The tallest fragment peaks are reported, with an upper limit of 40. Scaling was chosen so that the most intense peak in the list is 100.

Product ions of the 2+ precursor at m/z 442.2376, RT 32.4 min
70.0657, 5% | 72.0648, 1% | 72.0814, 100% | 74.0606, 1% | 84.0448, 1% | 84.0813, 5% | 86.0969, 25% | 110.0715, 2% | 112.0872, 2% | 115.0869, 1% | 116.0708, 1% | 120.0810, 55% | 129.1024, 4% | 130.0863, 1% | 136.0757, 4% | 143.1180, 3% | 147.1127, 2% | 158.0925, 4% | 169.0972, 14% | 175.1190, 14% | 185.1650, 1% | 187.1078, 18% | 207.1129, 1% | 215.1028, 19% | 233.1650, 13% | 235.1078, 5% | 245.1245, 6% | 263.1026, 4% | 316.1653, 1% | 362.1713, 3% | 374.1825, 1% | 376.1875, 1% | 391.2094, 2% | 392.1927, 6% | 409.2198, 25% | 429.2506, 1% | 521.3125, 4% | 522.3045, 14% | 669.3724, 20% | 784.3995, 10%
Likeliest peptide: VDFIFSR, secure
Modified residues: none
Mass error: +0.8 ppm
Explained intensity: 83%
Organism: Plasmodium falciparum
Neutral mass: 882.461 Da
Fragment ions: 72.08 immonium V, 86.10 immonium L/I, 112.09 immonium R-NH3, 120.08 immonium F, 158.09 y1-NH3, 175.12 y1, 187.11 a2, 207.11 internal FS-CO, 215.10 b2, 235.11 internal FS, 245.12 y2-NH3, 263.10 internal DF, 362.17 b3, 376.19 internal DFI, 391.21 y3-H2O, 392.19 y3-NH3, 409.22 y3, 522.30 y4, 669.37 y5, 784.40 y6

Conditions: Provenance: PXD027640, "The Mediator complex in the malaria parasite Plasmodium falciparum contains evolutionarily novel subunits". This one is from Plasmodium falciparum 3D7. Sample details: strain: 3D7; genotype: PfMed31 HA-tagged; treatment: bait: PfMed31-HA. Protease: trypsin. Instrument for these spectra: Q Exactive.